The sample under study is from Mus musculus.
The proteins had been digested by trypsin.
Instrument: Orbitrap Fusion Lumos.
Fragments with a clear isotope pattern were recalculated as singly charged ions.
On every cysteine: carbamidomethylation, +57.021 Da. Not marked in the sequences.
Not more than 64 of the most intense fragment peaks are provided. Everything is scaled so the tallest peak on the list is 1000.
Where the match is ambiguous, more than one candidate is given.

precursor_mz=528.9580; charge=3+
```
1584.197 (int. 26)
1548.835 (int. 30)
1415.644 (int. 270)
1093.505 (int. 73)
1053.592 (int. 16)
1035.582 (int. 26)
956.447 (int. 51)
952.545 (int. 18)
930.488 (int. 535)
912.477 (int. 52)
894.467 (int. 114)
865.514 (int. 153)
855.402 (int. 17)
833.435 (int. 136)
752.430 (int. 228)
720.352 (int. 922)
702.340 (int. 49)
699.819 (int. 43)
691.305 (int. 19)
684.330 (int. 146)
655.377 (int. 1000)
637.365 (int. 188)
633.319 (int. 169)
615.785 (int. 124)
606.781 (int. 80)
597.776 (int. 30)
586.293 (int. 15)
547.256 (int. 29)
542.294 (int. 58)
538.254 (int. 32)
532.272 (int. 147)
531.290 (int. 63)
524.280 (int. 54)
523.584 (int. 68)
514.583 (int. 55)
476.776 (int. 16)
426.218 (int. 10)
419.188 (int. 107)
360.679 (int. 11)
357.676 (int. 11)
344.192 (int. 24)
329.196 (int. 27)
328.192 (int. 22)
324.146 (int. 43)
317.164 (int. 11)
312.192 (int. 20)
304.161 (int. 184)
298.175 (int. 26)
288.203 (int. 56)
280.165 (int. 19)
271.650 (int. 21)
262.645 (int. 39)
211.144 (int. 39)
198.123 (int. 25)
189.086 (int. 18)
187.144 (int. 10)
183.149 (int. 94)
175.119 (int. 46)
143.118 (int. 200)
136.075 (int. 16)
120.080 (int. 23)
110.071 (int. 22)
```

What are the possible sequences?
KSQPTLPISTIDER (99%)

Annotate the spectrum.
y1 = 175.119, internal LP-28 = 183.149, internal ST = 189.086, b2-18 = 198.123, internal LP = 211.144, b5-18^2 = 262.645, b5^2 = 271.650, internal PIS-18 = 280.165, internal PIS = 298.175, y2 = 304.161, internal PTL = 312.192, y5^2 = 317.164, b6^2 = 328.192, b3 = 344.192, y6^2 = 360.679, y3 = 419.188, b9^2 = 476.776, b5-18 = 524.280, y4 = 532.272, b5 = 542.294, y5 = 633.319, b6-18 = 637.365, b6 = 655.377, y6-18 = 702.340, y6 = 720.352, b7 = 752.430, y7 = 833.435, b8 = 865.514, y8-18 = 912.477, y8 = 930.488, b9 = 952.545, b10-18 = 1035.582, b10 = 1053.592

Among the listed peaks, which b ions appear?
b3, b5, b6, b7, b8, b9 and b10.

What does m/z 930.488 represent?
Ion: y8. m/z: 930.488. Corresponds to the last 8 residues (PISTIDER), charge 1+.

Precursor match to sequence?
Theoretical m/z = 528.9579, thus error = +0.2 ppm.